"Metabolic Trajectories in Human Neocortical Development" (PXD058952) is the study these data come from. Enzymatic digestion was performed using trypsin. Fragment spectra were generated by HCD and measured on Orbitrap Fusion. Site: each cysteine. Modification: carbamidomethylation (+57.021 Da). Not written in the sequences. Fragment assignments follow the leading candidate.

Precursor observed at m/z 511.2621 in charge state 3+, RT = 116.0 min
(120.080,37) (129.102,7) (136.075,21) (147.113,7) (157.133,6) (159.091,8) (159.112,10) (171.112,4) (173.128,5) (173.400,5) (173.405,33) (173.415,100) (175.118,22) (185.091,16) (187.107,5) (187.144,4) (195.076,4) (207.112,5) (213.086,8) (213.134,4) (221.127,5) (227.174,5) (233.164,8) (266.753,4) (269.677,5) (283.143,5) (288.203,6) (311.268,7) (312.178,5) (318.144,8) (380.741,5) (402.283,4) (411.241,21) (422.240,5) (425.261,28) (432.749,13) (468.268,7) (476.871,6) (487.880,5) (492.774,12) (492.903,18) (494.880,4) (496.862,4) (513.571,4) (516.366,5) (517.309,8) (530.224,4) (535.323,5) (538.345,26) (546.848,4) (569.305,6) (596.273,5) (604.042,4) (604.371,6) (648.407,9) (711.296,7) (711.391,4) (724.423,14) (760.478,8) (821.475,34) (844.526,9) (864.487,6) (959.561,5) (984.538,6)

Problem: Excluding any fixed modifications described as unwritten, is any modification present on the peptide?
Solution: No modifications to list.

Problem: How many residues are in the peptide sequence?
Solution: The peptide is 12 residues long.

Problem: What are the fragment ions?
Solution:
* 120.080 = immonium F
* 136.075 = immonium Y
* 159.091 = immonium W
* 175.118 = y1
* 185.091 = a2
* 195.076 = b2-18
* 213.086 = b2
* 213.134 = y3^2
* 227.174 = int(LI)
* 269.677 = y4^2
* 312.178 = y2
* 411.241 = y6^2
* 425.261 = y3
* 492.774 = y7^2
* 530.224 = b5-18
* 538.345 = y4
* 596.273 = int(PSTFY)
* 711.296 = b6
* 724.423 = y5
* 821.475 = y6
* 984.538 = y7

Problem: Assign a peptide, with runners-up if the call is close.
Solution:
* DPSTFYPWLIHR, probability 99%

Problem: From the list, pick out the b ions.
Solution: b2 and b6.

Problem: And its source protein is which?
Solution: Homeobox protein EMX2 (EMX2, Q04743), residues 115 to 126.